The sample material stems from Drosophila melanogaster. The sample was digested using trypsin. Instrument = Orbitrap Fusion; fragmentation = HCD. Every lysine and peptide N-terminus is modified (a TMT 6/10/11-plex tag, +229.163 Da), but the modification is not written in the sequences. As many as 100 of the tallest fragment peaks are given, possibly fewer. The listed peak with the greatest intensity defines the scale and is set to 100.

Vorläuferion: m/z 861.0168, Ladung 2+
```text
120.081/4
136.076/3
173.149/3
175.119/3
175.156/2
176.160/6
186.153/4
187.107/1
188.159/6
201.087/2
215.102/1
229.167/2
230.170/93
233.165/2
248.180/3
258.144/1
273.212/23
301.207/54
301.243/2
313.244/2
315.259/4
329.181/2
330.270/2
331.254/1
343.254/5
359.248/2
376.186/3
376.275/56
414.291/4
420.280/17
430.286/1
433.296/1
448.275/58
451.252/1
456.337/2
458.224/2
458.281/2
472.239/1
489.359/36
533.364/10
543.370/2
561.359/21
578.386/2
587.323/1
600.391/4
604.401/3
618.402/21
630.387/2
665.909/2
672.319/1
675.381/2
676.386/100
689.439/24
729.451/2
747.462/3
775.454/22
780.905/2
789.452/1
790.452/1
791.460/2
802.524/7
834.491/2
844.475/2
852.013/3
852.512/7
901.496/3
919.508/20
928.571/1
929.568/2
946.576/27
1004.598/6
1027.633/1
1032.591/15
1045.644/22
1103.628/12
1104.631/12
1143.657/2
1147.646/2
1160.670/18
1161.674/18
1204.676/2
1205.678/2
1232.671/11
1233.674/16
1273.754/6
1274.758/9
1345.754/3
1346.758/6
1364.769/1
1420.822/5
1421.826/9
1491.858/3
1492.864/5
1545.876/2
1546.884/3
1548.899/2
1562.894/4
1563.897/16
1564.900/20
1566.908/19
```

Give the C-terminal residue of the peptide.
K, lysine.

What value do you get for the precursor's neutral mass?
In daltons, 1720.019, from (m/z − 1.00728) × 2.

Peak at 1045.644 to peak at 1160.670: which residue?
The residue matching the gap of 115.026 is aspartate (D), residue mass 115.027.

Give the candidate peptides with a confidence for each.
#1 AFIDVSGLAELK (99%)

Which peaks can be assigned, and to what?
mz,ion
376.275,y1+
489.359,y2+
618.402,y3+
689.439,y4+
802.524,y5+
946.576,y7+
1045.644,y8+
1160.670,y9+
1273.754,y10+
1420.822,y11+
301.207,b1+
448.275,b2+
561.359,b3+
676.386,b4+
775.454,b5+
919.508,b7+
1032.591,b8+
1103.628,b9+
1232.671,b10+
1345.754,b11+
359.248,y1-NH3+
600.391,y3-H2O+
928.571,y7-H2O+
1027.633,y8-H2O+
844.475,b6-H2O+
901.496,b7-H2O+
273.212,a1+
420.280,a2+
533.364,a3+
747.462,a5+
1004.598,a8+
1204.676,a10+
852.013,parent-H2O++
187.107,internal-VS
201.087,internal-AE
215.102,internal-DV
258.144,internal-SGL
329.181,internal-SGLA
376.186,internal-FID
120.081,imm(F)
230.170,intact tag
929.568,y7-H2O+ 13C
1104.631,b9+ 13C
1161.674,y9+ 13C
1205.678,a10+ 13C
1233.674,b10+ 13C
1274.758,y10+ 13C

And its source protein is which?
Aldehyde oxidase 1 (AOX1, Q9VF53), residues 257 to 268.